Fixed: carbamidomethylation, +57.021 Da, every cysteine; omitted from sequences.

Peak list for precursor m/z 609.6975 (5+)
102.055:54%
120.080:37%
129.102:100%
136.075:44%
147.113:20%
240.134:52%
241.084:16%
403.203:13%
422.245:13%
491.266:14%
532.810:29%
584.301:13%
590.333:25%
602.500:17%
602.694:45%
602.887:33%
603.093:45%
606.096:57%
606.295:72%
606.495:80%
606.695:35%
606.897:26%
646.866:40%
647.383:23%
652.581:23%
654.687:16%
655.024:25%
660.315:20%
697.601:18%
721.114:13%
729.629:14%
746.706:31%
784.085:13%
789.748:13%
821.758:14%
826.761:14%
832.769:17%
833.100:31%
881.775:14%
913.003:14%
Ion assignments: {"y1 +K": 147.113, "y3 +FQ": 422.245, "y8^2": 532.810, "y9^2 +D": 590.333, "y10^2 +L": 646.866, "y15^3": 654.687, "y17^3 +FE": 746.706, "y1-18": 129.102, "b2-18": 240.134, "b3-18": 403.203, "a1": 102.055, "parent-18^5": 606.096, "parent-17^5": 606.295, "imm. F": 120.080, "imm. Y": 136.075, "parent-17^5 isotope": 606.495, "parent-17^5 2nd isotope": 606.695, "parent-17^5 3rd isotope": 606.897, "y15^3 isotope": 655.024}
Peptide call: EKYQEEFEHFQQELDKKKEEFQK
Match probability: 90%
Elemental formula: C137H202N34O45
Calculated monoisotopic mass: 3043.4563 Da
Cleavages seen: 7 of 22
Species: Homo sapiens
Residues whose order the peaks leave open: E1-E6, F7-E8, H9-E13, K16-E20, F21-Q22

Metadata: The sample was sourced from Homo sapiens. Protein digestion was performed with trypsin. The method of fragmentation was HCD.